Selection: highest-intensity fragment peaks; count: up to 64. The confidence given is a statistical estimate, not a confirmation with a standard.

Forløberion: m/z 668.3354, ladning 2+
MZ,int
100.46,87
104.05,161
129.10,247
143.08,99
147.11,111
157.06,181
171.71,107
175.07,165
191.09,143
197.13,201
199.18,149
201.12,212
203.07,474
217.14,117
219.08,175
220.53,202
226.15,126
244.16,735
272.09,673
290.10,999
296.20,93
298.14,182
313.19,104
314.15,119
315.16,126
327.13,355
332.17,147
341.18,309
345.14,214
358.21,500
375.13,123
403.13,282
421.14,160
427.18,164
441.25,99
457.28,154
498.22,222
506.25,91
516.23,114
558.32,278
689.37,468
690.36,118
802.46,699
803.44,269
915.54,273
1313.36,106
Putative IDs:
#1 SDSMILMTVNPK	99%
Mods: none | Intensity explained: 67% | Cleavages seen: 10 of 11 | Taxon: Streptococcus pneumoniae | Order taken from the database: S1-D2
Annotation:
b3 290.10
y2 244.16
y7 802.46
b3-H2O 272.09
y3 358.21
b2 203.07
y6 689.37
y3-NH3 341.18
b4-H2O 403.13
y5 558.32
y8 915.54
y1-H2O 129.10
int. TV 201.12
int. SM 219.08
a2 175.07
immonium M 104.05
b4 421.14
y4 457.28
int. SMI 332.17
int. SM-CO 191.09
y2-H2O 226.15
y1 147.11

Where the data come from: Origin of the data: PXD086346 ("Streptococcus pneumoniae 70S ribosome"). Sample: Streptococcus pneumoniae TIGR4. The study checks for ribosomal protein bL27 and its N-terminal processing in purified 70S ribosomes of Streptococcus pneumoniae. Ribosomes from wild-type TIGR4 are compared with those from a TIGR4 mutant lacking the Prp protease, one run each. Peptides were produced with trypsin as the protease. Which instrument? Q Exactive HF.